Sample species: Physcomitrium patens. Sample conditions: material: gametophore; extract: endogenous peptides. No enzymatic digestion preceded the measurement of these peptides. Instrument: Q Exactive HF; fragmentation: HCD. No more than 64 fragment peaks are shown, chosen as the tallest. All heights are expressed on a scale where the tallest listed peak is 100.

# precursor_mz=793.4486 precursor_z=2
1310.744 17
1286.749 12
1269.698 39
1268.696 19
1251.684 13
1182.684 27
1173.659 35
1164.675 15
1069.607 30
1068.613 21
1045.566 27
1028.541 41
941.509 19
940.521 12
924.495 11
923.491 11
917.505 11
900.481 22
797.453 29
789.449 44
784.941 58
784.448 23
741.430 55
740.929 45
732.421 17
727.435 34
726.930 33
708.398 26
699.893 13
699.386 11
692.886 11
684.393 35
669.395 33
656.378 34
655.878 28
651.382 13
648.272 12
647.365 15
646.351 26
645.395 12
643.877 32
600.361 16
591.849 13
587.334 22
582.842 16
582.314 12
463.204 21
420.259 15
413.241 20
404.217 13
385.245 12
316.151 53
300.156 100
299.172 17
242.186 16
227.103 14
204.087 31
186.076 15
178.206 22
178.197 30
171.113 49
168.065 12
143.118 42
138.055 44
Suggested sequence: GIELKQQGSKLQGLS (99%)
Modified residues: none
Bonds covered: 13 of 14
Species: Physcomitrium patens
Measured neutral mass: 1584.883 Da
Identified fragments:
a2: 143.118
b2: 171.113
int(LK): 242.186
int(LQG): 299.172
b3: 300.156
a4: 385.245
y4: 404.217
b4: 413.241
b11-18(2+): 582.842
y11(2+): 587.334
b11(2+): 591.849
y12(2+): 643.877
y6: 645.395
b12-17(2+): 647.365
b6-18: 651.382
b12(2+): 655.878
b12(2+) M+1: 656.378
b6: 669.395
b13(2+): 684.393
y13-18(2+): 699.386
y13-18(2+) M+1: 699.893
y13(2+): 708.398
y7: 732.421
b14(2+): 740.929
b14(2+) M+1: 741.430
p-18(2+): 784.448
p-17(2+): 784.941
y8: 789.449
b7: 797.453
y9-17: 900.481
y9: 917.505
b9-18: 923.491
b9-18 M+1: 924.495
b9: 941.509
y10-17: 1028.541
y10: 1045.566
b10: 1069.607
b11-18: 1164.675
y11: 1173.659
b11: 1182.684
y12: 1286.749
b12: 1310.744